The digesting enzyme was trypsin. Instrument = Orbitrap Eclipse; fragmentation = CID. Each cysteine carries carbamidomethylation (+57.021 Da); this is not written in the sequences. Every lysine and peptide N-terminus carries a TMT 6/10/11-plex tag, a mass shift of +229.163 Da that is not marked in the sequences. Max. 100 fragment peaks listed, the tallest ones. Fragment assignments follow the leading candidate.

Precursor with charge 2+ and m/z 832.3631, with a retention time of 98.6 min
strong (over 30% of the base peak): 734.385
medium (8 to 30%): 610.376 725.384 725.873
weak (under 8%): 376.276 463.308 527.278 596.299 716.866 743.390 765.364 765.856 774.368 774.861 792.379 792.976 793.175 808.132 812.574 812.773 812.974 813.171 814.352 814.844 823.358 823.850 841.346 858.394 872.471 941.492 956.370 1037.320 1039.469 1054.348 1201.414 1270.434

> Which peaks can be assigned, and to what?
376.276: y1+, 463.308: y2+, 527.278: b3-H3PO4+, 610.376: y3+, 823.358: precursor-H2O++, 823.850: precursor-NH3++, 841.346: b5-H3PO4+, 872.471: y5+, 941.492: y6-H3PO4+, 956.370: b6-H3PO4+, 1037.320: b6-NH3+, 1039.469: y6+, 1054.348: b6+, 1201.414: b7+, 1270.434: b8-H2O+

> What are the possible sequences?
NNS(+79.97)S(+79.97)FDFSK
Probability: 99%